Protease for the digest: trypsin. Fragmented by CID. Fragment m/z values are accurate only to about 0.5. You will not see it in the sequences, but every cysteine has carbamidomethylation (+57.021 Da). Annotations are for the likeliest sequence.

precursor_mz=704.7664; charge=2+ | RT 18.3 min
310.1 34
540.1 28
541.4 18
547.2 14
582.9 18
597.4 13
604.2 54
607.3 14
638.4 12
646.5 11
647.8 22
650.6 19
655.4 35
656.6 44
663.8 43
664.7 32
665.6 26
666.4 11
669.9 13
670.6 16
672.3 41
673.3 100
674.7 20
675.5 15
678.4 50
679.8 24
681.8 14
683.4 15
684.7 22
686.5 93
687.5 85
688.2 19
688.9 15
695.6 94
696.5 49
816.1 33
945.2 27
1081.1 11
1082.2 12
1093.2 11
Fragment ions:
y2 +YK: 310.1
y4 +TE: 540.1
y6 +EM[Oxidation]: 816.1
y7 +E: 945.2
y9²⁺ +DM[Oxidation]: 604.2
y10²⁺ +S: 647.8
b9-H2O: 1081.1
b9-NH3: 1082.2
parent-H2O²⁺: 695.6
Potential peptides:
1) NSDM[Oxidation]EEM[Oxidation]TEYK (99%)
Matched intensity: 26%
Neutral mass: 1407.518 Da
Residues whose order the peaks leave open: D3-M4, E6-M7, T8-E9, Y10-K11